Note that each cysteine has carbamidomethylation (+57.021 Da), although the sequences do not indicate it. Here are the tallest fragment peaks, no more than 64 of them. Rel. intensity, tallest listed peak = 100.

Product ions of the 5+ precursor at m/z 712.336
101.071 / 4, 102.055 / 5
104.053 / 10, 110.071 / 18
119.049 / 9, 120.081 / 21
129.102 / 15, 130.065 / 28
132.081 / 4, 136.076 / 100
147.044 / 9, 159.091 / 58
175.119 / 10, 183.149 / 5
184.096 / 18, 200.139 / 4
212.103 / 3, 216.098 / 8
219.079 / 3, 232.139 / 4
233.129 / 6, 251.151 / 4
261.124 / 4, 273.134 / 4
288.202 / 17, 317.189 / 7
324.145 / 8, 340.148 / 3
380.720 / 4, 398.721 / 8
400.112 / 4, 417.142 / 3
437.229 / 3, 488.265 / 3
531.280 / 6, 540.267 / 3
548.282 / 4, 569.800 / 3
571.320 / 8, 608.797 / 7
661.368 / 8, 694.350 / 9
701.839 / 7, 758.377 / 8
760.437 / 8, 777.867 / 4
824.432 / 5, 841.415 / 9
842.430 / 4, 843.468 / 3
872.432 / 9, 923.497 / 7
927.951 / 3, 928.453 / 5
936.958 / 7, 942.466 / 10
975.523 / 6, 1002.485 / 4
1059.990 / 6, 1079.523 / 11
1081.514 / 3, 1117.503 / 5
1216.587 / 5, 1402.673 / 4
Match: YPIEHGIITNWDDMEK(+100.02)IWHHTFYNELR
Est. probability: 99%
Modified residues: succinylation on K16; Formula: C164H229N41O47S; Theoretical neutral mass: 3556.6510 Da; Precursor neutral mass: 3556.644 Da; Stretches of unproven order: Y1-P2, I3-I8, T9-N10, Y23-E25
Interpreted peaks:
- immonium Y, 136.076
- immonium W, 159.091
- immonium F, 120.081
- immonium H, 110.071
- y2, 288.202
- y8, 1079.523
- immonium M, 104.053
- y1, 175.119
- y7, 942.466
- y12^2, 872.432
- y6, 841.415
- y5, 694.350
- internal WH, 324.145
- y11^2, 758.377
- internal TN, 216.098
- y9^2, 608.797
- y13^2, 936.958
- b8, 923.497
- y10^2, 701.839
- y15^2, 1059.990
- a2, 233.129
- y13-NH3^2, 928.453
- immonium E, 102.055
- y16^2, 1117.503
- y9, 1216.587
- y14^2, 1002.485
- b2, 261.124
- y10, 1402.673
- b13^2, 777.867
- b10^2, 569.800
- y8^2, 540.267
- internal WDD, 417.142
- y13-H2O^2, 927.951
- internal IWH, 437.229

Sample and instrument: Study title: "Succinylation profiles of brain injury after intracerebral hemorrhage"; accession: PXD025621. The sample comes from Mus musculus. Proteolysis: trypsin. Fragmentation: HCD; instrument: Q Exactive HF.